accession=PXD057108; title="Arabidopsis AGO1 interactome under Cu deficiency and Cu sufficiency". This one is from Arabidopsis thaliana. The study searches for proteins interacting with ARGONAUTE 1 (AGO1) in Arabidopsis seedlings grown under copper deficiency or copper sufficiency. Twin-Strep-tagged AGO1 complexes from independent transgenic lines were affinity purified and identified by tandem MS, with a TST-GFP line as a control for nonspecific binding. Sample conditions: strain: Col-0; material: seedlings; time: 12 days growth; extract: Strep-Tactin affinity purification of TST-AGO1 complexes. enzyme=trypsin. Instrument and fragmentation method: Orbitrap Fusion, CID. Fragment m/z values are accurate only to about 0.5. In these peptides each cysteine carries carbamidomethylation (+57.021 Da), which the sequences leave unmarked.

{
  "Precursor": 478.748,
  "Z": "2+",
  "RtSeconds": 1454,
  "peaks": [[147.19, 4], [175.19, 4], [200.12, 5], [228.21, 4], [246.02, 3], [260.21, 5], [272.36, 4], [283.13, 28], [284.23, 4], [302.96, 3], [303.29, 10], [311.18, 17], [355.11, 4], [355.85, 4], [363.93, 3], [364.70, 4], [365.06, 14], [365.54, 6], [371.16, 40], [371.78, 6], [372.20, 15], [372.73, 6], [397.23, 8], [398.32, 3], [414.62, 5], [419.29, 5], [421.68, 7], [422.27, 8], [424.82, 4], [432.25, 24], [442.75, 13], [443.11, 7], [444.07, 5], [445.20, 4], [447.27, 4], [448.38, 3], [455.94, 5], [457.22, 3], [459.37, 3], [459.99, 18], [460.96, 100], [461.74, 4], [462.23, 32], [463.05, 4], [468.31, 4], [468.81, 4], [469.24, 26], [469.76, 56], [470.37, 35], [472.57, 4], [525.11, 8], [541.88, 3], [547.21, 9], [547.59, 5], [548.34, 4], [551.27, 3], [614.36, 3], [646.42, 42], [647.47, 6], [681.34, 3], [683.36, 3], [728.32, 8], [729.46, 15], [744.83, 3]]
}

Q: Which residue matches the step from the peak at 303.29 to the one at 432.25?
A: Gap: 128.96 | Match: glutamate (E) | Residue mass: 129.04

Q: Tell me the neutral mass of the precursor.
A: The m/z less the proton mass (1.00728), all multiplied by 2, is 955.481 Da.

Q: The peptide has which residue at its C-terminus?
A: Lysine, written K.

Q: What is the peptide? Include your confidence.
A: {"YFVDERK": "99%"}

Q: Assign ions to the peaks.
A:
147.19	y1
283.13	a2
303.29	y2
311.18	b2
432.25	y3
469.76	precursor-H2O++
525.11	b4
547.21	y4
646.42	y5
647.47	y5 M+1

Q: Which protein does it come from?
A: Trans-cinnamate 4-monooxygenase (CYP73A5, P92994), residues 256 to 262 (not unique: other genes encoding it, 3).

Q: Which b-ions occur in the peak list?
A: b2 and b4.